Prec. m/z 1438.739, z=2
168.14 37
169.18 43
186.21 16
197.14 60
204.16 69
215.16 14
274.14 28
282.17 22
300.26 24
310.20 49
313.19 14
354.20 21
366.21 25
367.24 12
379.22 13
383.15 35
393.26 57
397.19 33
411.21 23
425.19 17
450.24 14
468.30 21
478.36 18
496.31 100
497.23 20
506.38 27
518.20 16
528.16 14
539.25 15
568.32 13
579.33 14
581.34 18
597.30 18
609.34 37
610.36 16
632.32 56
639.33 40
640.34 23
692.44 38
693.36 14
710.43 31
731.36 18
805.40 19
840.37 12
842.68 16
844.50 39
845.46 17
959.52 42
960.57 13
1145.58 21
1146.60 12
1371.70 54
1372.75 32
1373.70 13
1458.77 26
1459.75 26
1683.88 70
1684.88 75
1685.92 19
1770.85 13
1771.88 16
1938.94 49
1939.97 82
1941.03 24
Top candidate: ADLPVITIDPASPQSPESVDLVNEELK (firm, 99%)
PTMs: none
Elemental formula: C126H206N30O46
Calculated monoisotopic mass: 2875.4702 Da
Protein: Sodium/hydrogen exchanger 1 (Slc9a1, Q61165)
Matched peaks:
518.20 → y4
632.32 → y5
731.36 → y6
844.50 → y7
959.52 → y8
1145.58 → y10
1371.70 → y12
1458.77 → y13
1683.88 → y15
842.68 → y15^2
1770.85 → y16
1938.94 → y18
300.26 → b3
397.19 → b4
496.31 → b5
609.34 → b6
710.43 → b7
282.17 → b3-18
379.22 → b4-18
478.36 → b5-18
692.44 → b7-18
805.40 → b8-18
468.30 → a5
581.34 → a6
497.23 → b5 M+1
610.36 → b6 M+1
693.36 → b7-18 M+1
845.46 → y7 M+1
960.57 → y8 M+1
1146.60 → y10 M+1
1372.75 → y12 M+1
1459.75 → y13 M+1
1684.88 → y15 M+1
1771.88 → y16 M+1

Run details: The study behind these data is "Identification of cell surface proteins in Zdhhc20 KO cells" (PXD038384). Sample source (organism): Mus musculus. Experimental condition: material: pancreatic cancer cells; genotype: wild type (parental); extract: cell surface biotinylation enrichment. Digestion protease: trypsin. The peptide ions were fragmented by HCD; the mass spectrometer was Orbitrap Fusion Lumos. Fragment m/z values are accurate only to about 0.5.